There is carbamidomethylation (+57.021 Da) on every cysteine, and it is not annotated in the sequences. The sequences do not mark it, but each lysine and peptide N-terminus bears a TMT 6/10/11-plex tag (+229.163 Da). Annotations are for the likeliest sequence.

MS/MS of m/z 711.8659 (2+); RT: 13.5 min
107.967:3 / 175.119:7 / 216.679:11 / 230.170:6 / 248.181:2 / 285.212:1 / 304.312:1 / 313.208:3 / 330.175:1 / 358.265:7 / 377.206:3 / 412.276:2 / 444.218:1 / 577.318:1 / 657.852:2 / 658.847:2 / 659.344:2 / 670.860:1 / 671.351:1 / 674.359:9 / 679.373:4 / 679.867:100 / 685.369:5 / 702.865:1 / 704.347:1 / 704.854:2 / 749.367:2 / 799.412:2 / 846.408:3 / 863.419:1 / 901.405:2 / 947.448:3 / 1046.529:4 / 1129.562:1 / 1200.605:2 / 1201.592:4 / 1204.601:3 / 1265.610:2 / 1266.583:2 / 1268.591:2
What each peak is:
175.119,y1
230.170,whole tag
330.175,y3-NH3
377.206,b1
412.276,b2-CH4SO
444.218,y4-NH3
577.318,b3
674.359,y6
679.867,prec-CH4SO^2+
685.369,b5-CH4SO
702.865,prec-H2O^2+
749.367,b5
799.412,b6-CH4SO
846.408,y8
863.419,b6
947.448,y9
1046.529,y10
First choice: M[Oxidation]VTGDNVNTAR
Conf.: firm, 99%
Close rivals: none in contention
Chemical formula: C54[13C]4H100N17[15N]O21S; Theoretical neutral mass: 1421.7136 Da; Mass error: +2.6 ppm; Intensity explained: 72%; Bonds covered: 6 of 10

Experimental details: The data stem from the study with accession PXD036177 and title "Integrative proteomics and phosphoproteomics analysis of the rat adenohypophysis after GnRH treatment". This one is from Rattus norvegicus. The sample: material: adenohypophysis; multiplexed conditions: negative control and GnRH (gonadorelin) treated. Enzyme: trypsin. The fragmentation method was HCD, and the measurements were made on Q Exactive HF.